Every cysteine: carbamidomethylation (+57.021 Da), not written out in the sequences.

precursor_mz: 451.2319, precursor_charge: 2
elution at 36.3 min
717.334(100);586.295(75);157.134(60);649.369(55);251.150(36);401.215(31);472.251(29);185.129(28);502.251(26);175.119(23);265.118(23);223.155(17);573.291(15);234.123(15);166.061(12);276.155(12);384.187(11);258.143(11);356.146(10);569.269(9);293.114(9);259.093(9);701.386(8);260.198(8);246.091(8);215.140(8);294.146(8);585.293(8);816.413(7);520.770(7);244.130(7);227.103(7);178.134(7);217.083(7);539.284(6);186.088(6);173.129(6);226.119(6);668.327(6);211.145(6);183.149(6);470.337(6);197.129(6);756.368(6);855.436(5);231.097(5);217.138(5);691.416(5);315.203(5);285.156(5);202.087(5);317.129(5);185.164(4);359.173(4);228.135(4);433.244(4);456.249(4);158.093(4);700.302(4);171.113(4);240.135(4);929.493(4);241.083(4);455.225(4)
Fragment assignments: 175.12 y1; 401.22 y3; 472.25 y4; 586.30 y5; 717.33 y6; 359.17 y6(2+); 185.13 b2; 158.09 y1-NH3; 384.19 y3-NH3; 455.23 y4-NH3; 569.27 y5-NH3; 700.30 y6-NH3; 157.13 a2; 186.09 int. NA; 227.10 int. PE; 246.09 int. MN; 317.13 int. MNA
Top hit: ALMNAPER - 0.99
PTMs: none
Intensity explained: 48%
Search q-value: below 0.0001
Protein: Glutamyl-tRNA(Gln) amidotransferase subunit C (gatC, O67904)
Protein positions: 74-81
Measured neutral mass: 900.449 Da
Residues the ladder does not order: A1-L2, P6-E7
Likely also present: YEEIDKAPEEK, charge 3, m/z 450.89; its peaks: 276.16 y2; 293.11 b2; 502.25 y4; 573.29 y5; 701.39 y6; 816.41 y7; 929.49 y8

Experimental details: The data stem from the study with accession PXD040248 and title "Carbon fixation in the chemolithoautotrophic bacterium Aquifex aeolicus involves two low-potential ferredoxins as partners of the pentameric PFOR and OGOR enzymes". The biological material was derived from Aquifex aeolicus. The sample: strain: VF5; material: cells; medium: SME mineral medium with thiosulfate under H2/CO2; time: late exponential phase; extract: total protein extract (5% SDS), S-Trap digestion. Digestion enzyme: trypsin. Setup: Q Exactive, HCD.